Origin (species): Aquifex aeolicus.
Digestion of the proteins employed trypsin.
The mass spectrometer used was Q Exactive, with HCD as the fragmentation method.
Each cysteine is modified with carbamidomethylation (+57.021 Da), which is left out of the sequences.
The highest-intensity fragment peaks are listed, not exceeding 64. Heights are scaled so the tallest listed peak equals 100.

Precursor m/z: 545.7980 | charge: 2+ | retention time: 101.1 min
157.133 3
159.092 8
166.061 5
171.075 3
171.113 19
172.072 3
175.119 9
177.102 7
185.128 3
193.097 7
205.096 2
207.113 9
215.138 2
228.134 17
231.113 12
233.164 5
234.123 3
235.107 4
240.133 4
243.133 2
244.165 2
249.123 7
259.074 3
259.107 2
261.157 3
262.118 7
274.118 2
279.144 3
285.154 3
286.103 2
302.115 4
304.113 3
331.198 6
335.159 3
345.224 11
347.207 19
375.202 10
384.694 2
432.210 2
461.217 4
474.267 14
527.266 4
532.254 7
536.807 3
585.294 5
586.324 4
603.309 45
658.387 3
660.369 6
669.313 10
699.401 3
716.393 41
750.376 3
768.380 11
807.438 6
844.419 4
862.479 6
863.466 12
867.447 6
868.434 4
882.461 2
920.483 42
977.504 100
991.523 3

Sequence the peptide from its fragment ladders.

The precursor is at m/z 545.7980, its charge is 2+, and its neutral mass is 1089.581 Da.

The y-ion series, read from the C-terminus, with a start of 19.018 (water plus a proton):
y1 175.119: +156.101 = R
y3 345.224: +170.105 = maybe A + V, or G + L/I; order not shown
y4 474.267: +129.043 = E
y5 603.309: +129.042 = E
y6 716.393: +113.084 = L/I
y7 863.466: +147.073 = F
y8 920.483: +57.017 = G
y9 977.504: +57.021 = G
From the final y ion to the full peptide (MH+): 113.08 = L/I

From the N-terminus, the b series, with one proton (1.007) as its origin:
b2 171.113: +170.106 = maybe A + V, or G + L/I; order not shown
b3 228.134: +57.021 = G
b4 375.202: +147.068 = F

That gives LGGFLEE<170.105>R; these steps do not settle the rest. L stands for leucine or isoleucine, which have the same mass.

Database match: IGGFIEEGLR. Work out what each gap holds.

The gap of 170.105 is GL, calculated 170.106.
Total: 1089.582 Da calculated, 1089.581 Da from the precursor.

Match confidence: 99%
Peaks accounted for:
b2	171.113
y1	175.119
internal GF-28	177.102
internal GF	205.096
internal IE-28	215.138
b3	228.134
internal IE	243.133
internal GGF	262.118
y3	345.224
a4	347.207
b4	375.202
y4	474.267
y5-18	585.294
y5	603.309
y6	716.393
y7	863.466
y8	920.483
y9	977.504